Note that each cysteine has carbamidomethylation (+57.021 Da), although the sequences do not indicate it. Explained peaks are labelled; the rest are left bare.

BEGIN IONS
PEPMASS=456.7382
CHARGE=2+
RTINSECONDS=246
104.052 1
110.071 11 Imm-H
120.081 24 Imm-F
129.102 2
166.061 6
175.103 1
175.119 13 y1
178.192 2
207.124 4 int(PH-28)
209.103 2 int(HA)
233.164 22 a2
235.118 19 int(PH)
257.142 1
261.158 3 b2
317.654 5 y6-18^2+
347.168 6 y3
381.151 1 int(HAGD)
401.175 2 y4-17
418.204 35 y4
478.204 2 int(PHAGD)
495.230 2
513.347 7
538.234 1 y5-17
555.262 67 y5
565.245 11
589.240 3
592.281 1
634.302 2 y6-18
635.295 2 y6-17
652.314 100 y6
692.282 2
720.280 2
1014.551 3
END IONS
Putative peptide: FLPHAGDR
Est. probability: 98%
PTMs: none; Elemental formula: C41H61N13O11; Theoretical neutral mass: 911.4613 Da; Error: +0.5 ppm; Bond coverage: 5 of 7; Measured neutral mass: 911.462 Da; Order taken from the database: F1-L2, G6-D7

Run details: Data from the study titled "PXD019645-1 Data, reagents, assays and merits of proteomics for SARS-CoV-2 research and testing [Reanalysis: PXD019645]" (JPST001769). The protease used was trypsin. Source instrument: Orbitrap Fusion Lumos.